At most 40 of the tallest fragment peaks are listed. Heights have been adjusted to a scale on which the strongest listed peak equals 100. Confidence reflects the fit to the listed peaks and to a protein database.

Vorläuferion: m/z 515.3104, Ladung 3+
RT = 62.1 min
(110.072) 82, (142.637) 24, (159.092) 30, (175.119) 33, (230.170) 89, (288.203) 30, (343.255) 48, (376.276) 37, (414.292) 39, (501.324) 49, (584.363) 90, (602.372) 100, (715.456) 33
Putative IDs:
1. [+229.1629]-IASTILTTPELR [99%]
PTMs: a TMT 6/10/11-plex tag on the N-terminus
Formula: C66[13C]4H123N16[15N]O21
Monoisotopic mass: 1542.9184 Da
Mass error: -5.8 ppm
Bond coverage: 7 of 11
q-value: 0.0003
Protein match: Aspartate aminotransferase (got2b, Q7ZWF5)
Protein's organism: Danio rerio
Stretches of unproven order: L6-E10
Fragment ions: y_1 at 175.119; y_2 at 288.203; b_1 at 343.255; b_2 at 414.292; b_3 at 501.324; b_4 at 602.372; b_5 at 715.456; b_4-H2O at 584.363; cleaved tag at 230.170

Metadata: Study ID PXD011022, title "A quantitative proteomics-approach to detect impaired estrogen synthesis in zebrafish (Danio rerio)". Organism of origin: Danio rerio. Experimental condition: material: testis; time: 21 days exposure. The digest was prepared with trypsin. MS used: Q Exactive.